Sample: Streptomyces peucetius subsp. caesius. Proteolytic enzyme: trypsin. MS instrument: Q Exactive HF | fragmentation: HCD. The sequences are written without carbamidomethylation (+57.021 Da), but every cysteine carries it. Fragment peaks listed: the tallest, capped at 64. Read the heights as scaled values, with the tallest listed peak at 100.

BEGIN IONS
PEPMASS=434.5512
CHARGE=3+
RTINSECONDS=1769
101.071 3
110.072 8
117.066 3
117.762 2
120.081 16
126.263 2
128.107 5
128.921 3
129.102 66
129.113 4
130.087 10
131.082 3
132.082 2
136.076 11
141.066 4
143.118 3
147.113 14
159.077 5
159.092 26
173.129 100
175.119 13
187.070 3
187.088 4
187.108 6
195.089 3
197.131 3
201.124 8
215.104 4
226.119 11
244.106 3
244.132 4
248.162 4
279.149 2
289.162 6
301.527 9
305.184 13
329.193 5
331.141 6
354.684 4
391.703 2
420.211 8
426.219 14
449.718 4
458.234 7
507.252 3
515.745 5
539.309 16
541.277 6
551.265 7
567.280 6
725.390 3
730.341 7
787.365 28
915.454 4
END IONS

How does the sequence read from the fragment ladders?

Taking the precursor at m/z 434.5512 with its charge of 3+, we get a neutral mass of 1300.632 Da.

y fragments, read from the C-terminus, starting with one water and one proton (19.018):
y1 147.113: +128.095 = K
y2 248.162: +101.049 = T
y3 305.184: +57.022 = G
y4 420.211: +115.027 = D
y5 567.280: +147.069 = F
y6 730.341: +163.061 = Y
y7 787.365: +57.024 = G
y8 915.454: +128.089 = K
The whole peptide (MH+) lies 386.19 above the last y ion, matching a gap that this step does not resolve

These singly charged ions give only part of the sequence: [gap 386.19]KGYFDGTK.

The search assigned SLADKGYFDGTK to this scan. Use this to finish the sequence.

386.19: SLAD, 386.180 by calculation
Whole peptide: calculated 1300.630 Da, measured 1300.632.

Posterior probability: 99%
Labelled peaks:
147.11 y1
248.16 y2
305.18 y3
420.21 y4
567.28 y5
730.34 y6
787.37 y7
915.45 y8
458.23 y8 2+
515.75 y9 2+
551.27 y10 2+
201.12 b2
129.10 y1-H2O
130.09 y1-NH3
449.72 y8-NH3 2+
173.13 a2
131.08 int GT-CO
141.07 int GT-H2O
159.08 int GT
187.07 int AD
244.13 int DK
120.08 imm F
136.08 imm Y